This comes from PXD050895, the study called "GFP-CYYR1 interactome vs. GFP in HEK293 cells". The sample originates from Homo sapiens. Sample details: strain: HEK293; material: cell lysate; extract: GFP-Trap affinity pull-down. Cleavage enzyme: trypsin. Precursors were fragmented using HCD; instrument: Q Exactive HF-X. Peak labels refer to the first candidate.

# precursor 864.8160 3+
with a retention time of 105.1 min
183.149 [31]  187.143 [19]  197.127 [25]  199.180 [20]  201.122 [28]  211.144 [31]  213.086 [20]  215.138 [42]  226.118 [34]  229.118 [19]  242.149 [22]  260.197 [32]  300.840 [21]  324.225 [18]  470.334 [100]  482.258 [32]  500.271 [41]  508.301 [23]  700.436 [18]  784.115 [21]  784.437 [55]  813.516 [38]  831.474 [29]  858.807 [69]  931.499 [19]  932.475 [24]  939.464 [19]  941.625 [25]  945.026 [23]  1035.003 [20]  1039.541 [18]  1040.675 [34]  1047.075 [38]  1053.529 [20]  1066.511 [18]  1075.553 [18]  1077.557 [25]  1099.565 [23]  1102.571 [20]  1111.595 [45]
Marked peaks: 260.197: y2 +LK, 187.143: y3++ +L, 470.334: y4 +P, 700.436: y6 +MV, 813.516: y7 +L, 941.625: y8 +K, 1040.675: y9 +V, 945.026: y16++, 1047.075: y18++ +GF, 1111.595: y19++ +E, 500.271: b4, 932.475: b8, 482.258: b4-H2O, 1053.529: b18-NH3++, 215.138: a2, 858.807: precursor-H2O+++, 183.149: PL-CO internal, 197.127: VP internal, 201.122: VE-CO internal, 211.144: PL internal, 229.118: VE internal, 324.225: PLL internal
Rank 1: ELKEGFVEYTEQVVKLMVPLLK
Probability correct: 99%
Molecular formula: C121H198N26O34S | Monoisotopic mass: 2591.4284 Da | Matched intensity: 64% | Bonds covered: 11 of 21 | Taxon: Homo sapiens | Observed mass: 2591.426 Da